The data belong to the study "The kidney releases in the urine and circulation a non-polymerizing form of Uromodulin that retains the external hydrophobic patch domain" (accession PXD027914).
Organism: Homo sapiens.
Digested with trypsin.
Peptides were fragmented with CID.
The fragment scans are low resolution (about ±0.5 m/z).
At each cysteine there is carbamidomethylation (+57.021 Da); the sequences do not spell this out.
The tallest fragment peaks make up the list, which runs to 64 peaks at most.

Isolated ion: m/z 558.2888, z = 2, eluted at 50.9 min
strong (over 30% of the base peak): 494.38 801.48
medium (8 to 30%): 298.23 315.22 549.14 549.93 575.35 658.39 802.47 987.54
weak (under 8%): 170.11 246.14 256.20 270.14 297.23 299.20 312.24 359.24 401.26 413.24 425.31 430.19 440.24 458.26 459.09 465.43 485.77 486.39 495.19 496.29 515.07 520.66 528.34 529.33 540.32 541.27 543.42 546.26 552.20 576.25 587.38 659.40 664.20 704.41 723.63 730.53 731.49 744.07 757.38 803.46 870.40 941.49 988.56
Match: ADDGVAEVLAR
Chance of being right: 90%
Runners-up: none found
Monoisotopic mass: 1114.5619 Da
Precursor mass error: +1.1 ppm
Backbone bonds with an ion: 5 of 10
Protein's organism: Homo sapiens
Neutral mass: 1114.563 Da
Peptide ends: one end was not made by the enzyme
Stretches of unproven order: A1-V5, E7-V8
Fragment annotation:
y2+ 246.14
y3+ 359.24
y5+ 587.38
y6+ 658.39
b6+ 529.33
b9+ 870.40
b10+ 941.49
b2-NH3+ 170.11
parent-H2O++ 549.14
y6+ isotope 659.40